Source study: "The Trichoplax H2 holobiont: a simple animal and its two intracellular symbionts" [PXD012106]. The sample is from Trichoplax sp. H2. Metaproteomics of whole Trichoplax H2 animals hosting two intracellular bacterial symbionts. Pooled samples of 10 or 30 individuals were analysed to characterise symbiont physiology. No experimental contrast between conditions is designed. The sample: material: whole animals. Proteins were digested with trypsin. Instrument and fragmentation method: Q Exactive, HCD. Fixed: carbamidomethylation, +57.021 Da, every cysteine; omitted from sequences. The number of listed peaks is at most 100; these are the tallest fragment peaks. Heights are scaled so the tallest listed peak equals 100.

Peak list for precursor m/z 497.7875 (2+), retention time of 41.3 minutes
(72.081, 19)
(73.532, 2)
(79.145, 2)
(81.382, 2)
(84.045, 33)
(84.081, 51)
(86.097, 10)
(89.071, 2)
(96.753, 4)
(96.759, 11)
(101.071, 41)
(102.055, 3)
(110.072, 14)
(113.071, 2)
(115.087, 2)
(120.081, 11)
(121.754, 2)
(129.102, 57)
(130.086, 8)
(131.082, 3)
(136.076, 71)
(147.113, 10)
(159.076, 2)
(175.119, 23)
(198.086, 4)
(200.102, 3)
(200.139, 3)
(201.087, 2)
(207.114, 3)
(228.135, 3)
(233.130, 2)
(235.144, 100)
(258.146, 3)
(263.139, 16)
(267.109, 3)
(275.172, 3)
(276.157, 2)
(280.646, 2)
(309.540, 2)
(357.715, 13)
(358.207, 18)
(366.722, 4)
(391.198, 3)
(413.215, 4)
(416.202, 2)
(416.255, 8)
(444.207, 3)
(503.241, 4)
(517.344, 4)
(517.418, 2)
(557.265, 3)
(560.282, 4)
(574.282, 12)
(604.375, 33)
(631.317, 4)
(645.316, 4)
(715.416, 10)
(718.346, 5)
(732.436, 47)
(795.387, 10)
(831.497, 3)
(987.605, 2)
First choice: YVQSTLKR
How sure: very high, 98%
Molecular formula: C44H75N13O13
Theoretical neutral mass: 993.5607 Da
Bond coverage: 5 of 7
Observed mass: 993.560 Da
Ion assignments: 175.119 y1 +R; 517.344 y4 +TLK; 604.375 y5 +S; 732.436 y6 +Q; 366.722 y6^2+; 831.497 y7 +V; 416.255 y7^2+; 263.139 b2 +YV; 391.198 b3 +Q; 715.416 y6-NH3; 357.715 y6-H2O^2+; 358.207 y6-NH3^2+; 235.144 a2; 200.139 int. VQ-CO; 228.135 int. VQ; 72.081 immonium V; 84.045 immonium Q-NH3; 84.081 immonium K-NH3; 86.097 immonium L/I; 101.071 immonium Q; 136.076 immonium Y
Likely also present: KSSAEAAQSAFHEK/3 at m/z 497.58, with 147.113 y1; 276.157 y2; 413.215 y3; 560.282 y4; 574.282 b6; 631.317 y5; 645.316 b7; 718.346 y6